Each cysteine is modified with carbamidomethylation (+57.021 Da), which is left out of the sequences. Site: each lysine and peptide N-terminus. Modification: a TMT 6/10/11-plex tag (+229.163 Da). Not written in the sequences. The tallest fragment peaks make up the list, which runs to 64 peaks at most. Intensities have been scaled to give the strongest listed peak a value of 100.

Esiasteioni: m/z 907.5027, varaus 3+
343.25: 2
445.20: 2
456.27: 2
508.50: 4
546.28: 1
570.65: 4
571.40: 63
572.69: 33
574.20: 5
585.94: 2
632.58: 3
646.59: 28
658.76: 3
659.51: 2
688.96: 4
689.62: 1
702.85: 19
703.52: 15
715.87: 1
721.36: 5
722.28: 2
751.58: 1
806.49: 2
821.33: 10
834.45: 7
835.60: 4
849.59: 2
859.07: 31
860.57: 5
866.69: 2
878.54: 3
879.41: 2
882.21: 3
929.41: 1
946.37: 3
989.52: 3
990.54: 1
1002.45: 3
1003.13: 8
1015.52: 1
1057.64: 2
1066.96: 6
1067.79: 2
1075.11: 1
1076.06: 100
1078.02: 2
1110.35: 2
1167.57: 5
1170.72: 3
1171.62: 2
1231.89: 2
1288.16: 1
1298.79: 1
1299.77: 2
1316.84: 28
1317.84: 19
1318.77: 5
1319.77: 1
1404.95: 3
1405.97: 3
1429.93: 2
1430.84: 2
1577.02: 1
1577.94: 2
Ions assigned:
  1076.06 y16 2+
  571.40 b3
  572.69 b8 2+
  859.07 b18 3+
  1316.84 y9
  646.59 b9 2+
  702.85 b10 2+
  1317.84 y9 isotope
  821.33 b17 3+
  1167.57 b16 2+
  508.50 b7 2+
  658.76 y9 2+
  1404.95 b10
  878.54 b6
  989.52 y6
  1405.97 b10 isotope
  456.27 b2
  343.25 b1
  879.41 b6 isotope
  990.54 y6 isotope
Best hit: LLDPPLHEFLPTEEKDQIQ
Reliability: almost certain
PTMs: only the fixed ones | Formula: C119[13C]8H200N26[15N]2O37 | Theoretical neutral mass: 2719.4838 Da | Precursor mass error: +0.9 ppm | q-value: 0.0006 | Taxon: Paratrimastix pyriformis | Residues whose order the peaks leave open: P4-L6, P11-E13, E14-D16

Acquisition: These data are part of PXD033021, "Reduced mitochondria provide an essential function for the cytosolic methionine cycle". Sample species: Paratrimastix pyriformis. Recorded for this sample: material: cells; tmt channels: differential centrifugation subcellular fractions (LOPIT). Digestion was done with trypsin. Precursors were fragmented using CID; instrument: Orbitrap Fusion. Fragments were measured at unit resolution, so match them within 0.5 m/z.